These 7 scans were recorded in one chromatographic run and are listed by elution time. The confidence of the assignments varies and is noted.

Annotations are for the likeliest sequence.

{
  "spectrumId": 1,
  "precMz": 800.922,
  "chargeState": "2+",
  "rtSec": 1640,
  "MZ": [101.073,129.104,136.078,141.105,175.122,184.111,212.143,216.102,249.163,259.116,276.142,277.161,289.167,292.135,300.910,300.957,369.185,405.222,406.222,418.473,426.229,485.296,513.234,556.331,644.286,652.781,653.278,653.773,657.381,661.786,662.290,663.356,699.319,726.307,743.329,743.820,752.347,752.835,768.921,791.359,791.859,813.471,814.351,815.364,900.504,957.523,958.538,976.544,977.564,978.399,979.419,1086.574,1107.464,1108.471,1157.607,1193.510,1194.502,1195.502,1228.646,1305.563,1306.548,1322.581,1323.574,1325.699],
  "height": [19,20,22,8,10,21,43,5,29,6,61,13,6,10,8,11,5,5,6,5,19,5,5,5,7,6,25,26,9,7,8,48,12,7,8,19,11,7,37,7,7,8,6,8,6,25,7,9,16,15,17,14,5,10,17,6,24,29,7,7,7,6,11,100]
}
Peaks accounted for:
175.12  y1 +R
485.30  y5
556.33  y6 +A
657.38  y7 +T
813.47  y9 +GV
900.50  y10 +S
957.52  y11 +G
1086.57  y12 +E
1157.61  y13 +A
1228.65  y14 +A
1325.70  y15 +P
663.36  y15++
276.14  b2 +M[Oxidation]K
212.14  b2-CH4SO
259.12  b2-NH3
426.23  b4-H2O
768.92  p-CH4SO++
369.19  internal PAAE
513.23  internal PAAEGS
Top hit: M[Oxidation]KPAAEGSGVTAGGPVR
Match probability: 99%
Lower-ranked matches: none close
Calculated mass: 1599.8039 Da; Measured neutral mass: 1599.829 Da

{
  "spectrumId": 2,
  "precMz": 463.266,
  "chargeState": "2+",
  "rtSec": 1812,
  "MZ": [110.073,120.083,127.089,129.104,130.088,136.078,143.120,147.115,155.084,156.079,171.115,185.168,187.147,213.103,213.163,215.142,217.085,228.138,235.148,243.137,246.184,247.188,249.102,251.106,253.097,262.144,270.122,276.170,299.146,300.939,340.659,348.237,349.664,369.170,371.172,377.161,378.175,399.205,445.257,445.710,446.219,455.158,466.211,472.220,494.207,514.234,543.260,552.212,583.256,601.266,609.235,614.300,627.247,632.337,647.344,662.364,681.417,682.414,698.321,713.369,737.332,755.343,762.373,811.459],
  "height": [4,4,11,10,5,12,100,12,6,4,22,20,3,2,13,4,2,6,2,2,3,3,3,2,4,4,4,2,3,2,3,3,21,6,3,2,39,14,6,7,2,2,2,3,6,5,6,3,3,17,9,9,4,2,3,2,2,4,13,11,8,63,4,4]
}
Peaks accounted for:
156.08  y1 +H
213.10  y2 +G
270.12  y3 +G
371.17  y4 +T
472.22  y5 +T
543.26  y6 +A
614.30  y7 +A
713.37  y8 +V
213.16  b2 +VI
185.17  a2
110.07  H immonium
Top hit: VIVAATTGGH
Match probability: 90%
Lower-ranked matches: none close
Calculated mass: 924.5029 Da; Measured neutral mass: 924.517 Da

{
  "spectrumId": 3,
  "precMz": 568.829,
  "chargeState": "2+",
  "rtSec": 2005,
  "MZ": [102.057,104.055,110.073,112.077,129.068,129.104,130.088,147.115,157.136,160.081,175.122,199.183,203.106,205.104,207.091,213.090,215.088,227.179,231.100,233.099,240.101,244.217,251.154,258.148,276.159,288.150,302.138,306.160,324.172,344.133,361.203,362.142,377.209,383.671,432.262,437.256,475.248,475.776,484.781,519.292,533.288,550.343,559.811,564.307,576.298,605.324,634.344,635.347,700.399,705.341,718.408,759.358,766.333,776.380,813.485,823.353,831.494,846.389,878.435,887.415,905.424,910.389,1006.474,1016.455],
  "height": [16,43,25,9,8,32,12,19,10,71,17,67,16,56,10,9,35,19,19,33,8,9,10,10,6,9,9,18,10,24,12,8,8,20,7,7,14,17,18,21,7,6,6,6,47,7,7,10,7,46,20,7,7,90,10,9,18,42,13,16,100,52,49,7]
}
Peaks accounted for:
147.12  y1 +K
276.16  y2 +E
377.21  y3 +T
605.32  y5 +EV
718.41  y6 +I
831.49  y7 +L
484.78  y8++ +H
519.29  y9++ +S[Dehydrated]
306.16  b3 +VS[Dehydrated]H
129.10  y1-H2O
130.09  y1-NH3
258.15  y2-H2O
700.40  y6-H2O
813.49  y7-H2O
475.78  y8-H2O++
288.15  b3-H2O
102.06  E immonium
110.07  H immonium
Top hit: VS[Dehydrated]HLIEVTEK
Match probability: 35%
Lower-ranked matches: VSHLIE[Dehydrated]VTEK (prob. 5%); something unlisted (prob. 60%)
Measured neutral mass: 1135.643 Da

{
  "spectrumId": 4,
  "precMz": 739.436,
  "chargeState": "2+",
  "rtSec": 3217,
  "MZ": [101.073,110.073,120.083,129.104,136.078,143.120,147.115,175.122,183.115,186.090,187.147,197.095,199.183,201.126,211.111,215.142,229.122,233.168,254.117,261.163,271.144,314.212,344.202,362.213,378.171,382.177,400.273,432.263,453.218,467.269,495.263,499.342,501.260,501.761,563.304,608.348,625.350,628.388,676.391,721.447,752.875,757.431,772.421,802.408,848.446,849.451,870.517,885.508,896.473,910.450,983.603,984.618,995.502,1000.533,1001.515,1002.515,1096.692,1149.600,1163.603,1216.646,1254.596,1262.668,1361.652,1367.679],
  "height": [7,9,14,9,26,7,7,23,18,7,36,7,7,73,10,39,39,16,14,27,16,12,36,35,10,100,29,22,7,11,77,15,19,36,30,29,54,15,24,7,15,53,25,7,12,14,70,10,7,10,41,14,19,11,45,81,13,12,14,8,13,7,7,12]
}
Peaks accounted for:
175.12  y1 +R
400.27  y3 +PK
499.34  y4 +V
628.39  y5 +E
757.43  y6 +E
870.52  y7 +I
983.60  y8 +L
1096.69  y9 +L
197.10  b2 +VN[Ammonia-loss]
254.12  b3 +G
382.18  b4 +Q
495.26  b5 +L
608.35  b6 +L
467.27  a5
101.07  Q immonium
Top hit: VN[Ammonia-loss]GQLLIEEVPKR
Match probability: 50%
Lower-ranked matches: VNGQ[Ammonia-loss]LLIEEVPKR (prob. 25%); something unlisted (prob. 25%)
Measured neutral mass: 1476.857 Da

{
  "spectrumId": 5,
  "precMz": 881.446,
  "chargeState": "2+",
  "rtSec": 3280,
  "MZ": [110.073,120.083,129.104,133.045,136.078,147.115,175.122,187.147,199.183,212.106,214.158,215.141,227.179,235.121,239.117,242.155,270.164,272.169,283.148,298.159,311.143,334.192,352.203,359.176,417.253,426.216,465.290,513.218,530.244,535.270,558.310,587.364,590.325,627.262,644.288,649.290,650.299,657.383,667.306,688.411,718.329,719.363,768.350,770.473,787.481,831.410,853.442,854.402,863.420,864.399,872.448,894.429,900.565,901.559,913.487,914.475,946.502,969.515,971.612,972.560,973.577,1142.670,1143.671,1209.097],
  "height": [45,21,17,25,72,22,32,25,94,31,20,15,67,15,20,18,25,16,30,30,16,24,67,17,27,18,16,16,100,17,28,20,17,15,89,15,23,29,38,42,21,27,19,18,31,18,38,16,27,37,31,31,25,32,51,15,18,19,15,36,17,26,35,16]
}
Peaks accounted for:
175.12  y1 +R
417.25  y3 +IE
587.36  y5 +GI
688.41  y6 +T
787.48  y7 +V
900.57  y8 +L
971.61  y9 +A
1142.67  y11 +GN
311.14  b2 +YF
283.15  a2
120.08  F immonium
133.05  C(cam) immonium
136.08  Y immonium
1143.67  y11 isotope
Top hit: YFC[Carbamidomethyl]M[Oxidation]GNALVTGIIER selected as M+2
Match probability: 95%
Lower-ranked matches: none close
Calculated mass: 1758.8433 Da; Measured neutral mass: 1760.877 Da (M+2 peak)

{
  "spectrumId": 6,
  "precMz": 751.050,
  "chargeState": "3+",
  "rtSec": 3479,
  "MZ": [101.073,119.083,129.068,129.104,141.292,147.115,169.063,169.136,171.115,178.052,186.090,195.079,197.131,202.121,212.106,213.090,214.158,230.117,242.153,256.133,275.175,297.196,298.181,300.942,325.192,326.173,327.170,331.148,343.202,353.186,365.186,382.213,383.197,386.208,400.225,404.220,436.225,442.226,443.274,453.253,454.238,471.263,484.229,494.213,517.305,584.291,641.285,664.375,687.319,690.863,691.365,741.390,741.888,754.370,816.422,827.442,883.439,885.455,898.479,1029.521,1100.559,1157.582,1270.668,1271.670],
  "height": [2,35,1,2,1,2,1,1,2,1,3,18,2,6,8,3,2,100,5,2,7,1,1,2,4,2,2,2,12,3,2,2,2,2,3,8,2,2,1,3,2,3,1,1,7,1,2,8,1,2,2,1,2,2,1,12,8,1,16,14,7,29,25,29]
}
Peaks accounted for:
687.32  y5
883.44  y7 +PV
442.23  y7++
186.09  b2 +GQ
584.29  b10++
484.23  y3-NH3
169.06  b2-NH3
101.07  Q immonium
Top hit: GQVIHWDSPFSIPVEGYYR selected as M+1
Match probability: 45%
Lower-ranked matches: something unlisted (prob. 55%)
Measured neutral mass: 2250.128 Da (M+1 peak)

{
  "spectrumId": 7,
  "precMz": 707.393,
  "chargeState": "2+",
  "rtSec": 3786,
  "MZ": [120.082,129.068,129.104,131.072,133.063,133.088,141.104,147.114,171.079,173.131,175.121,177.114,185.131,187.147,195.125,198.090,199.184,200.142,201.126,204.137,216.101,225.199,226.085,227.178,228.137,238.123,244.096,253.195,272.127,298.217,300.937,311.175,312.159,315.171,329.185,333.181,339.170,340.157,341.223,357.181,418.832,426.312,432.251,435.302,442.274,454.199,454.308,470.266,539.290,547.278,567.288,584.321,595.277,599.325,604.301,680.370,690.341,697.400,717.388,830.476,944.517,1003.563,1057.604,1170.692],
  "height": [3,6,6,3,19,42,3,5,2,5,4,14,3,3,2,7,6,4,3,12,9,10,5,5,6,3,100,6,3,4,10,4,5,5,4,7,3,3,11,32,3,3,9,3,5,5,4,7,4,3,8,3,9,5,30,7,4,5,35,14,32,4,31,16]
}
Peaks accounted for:
147.11  y1 +K
204.14  y2 +G
333.18  y3 +E
432.25  y4 +V
547.28  y5 +D
604.30  y6 +G
717.39  y7 +I
830.48  y8 +I
944.52  y9 +N
1057.60  y10 +L
1170.69  y11 +I
244.10  b2 +N[Deamidated]Q
357.18  b3 +I
470.27  b4 +L
697.40  b6 +NI
129.10  y1-H2O
315.17  y3-H2O
226.09  b2-H2O
339.17  b3-H2O
340.16  b3-NH3
567.29  b5-NH3
680.37  b6-NH3
216.10  a2
329.19  a3
442.27  a4
199.18  internal IL-CO
200.14  internal LN-CO
227.18  internal IL
228.14  internal LN
272.13  internal GDV
341.22  internal ILN
454.31  internal ILNI
Top hit: N[Deamidated]QILNIIGDVEGK
Match probability: 80%
Lower-ranked matches: NQ[Deamidated]ILNIIGDVEGK (prob. 20%)
Measured neutral mass: 1412.771 Da

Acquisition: Sample details: material: bacterial cells; medium: meat simulation medium; time: exponential growth phase. The protease used was trypsin. Setup: Q Exactive HF-X, HCD.